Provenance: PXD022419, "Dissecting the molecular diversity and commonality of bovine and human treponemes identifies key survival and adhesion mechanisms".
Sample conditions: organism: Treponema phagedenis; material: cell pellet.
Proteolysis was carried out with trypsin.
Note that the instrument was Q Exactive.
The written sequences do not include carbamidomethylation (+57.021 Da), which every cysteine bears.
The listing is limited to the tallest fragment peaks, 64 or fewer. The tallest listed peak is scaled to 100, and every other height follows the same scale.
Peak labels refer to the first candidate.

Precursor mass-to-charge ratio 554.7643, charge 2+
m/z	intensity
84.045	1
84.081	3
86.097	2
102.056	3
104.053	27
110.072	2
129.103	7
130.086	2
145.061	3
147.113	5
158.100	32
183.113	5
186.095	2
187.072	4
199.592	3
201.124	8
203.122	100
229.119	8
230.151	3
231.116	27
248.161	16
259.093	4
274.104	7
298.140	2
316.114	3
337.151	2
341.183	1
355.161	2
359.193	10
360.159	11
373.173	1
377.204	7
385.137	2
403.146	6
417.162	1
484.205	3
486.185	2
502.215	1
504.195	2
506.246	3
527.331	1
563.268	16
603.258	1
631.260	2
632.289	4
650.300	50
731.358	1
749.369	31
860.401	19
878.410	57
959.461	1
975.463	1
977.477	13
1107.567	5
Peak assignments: 147.113 = y1 +K; 248.161 = y2 +T; 377.204 = y3 +E; 506.246 = y4 +E; 563.268 = y5 +G; 650.300 = y6 +S; 749.369 = y7 +V; 878.410 = y8 +E; 977.477 = y9 +V; 231.116 = b2 +MV; 360.159 = b3 +E; 129.103 = y1-18; 130.086 = y1-17; 230.151 = y2-18; 359.193 = y3-18; 632.289 = y6-18; 731.358 = y7-18; 860.401 = y8-18; 959.461 = y9-18; 203.122 = a2; 145.061 = int(SG); 187.072 = int(GE); 201.124 = int(VE-28); 229.119 = int(VE); 259.093 = int(EE); 274.104 = int(SGE); 316.114 = int(GEE); 373.173 = int(EVSG); 403.146 = int(SGEE); 417.162 = int(GEET); 84.045 = Imm-E-18; 84.081 = Imm-K-17; 102.056 = Imm-E; 104.053 = Imm-M
Match: MVEVSGEETK - 99%
Modified residues: none
Formula: C45H77N11O19S
Share of listed intensity explained: 86%
Backbone bonds with an ion: 9 of 9
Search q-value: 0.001
Precursor neutral mass: 1107.514 Da
Peptide ends: one end was not made by the enzyme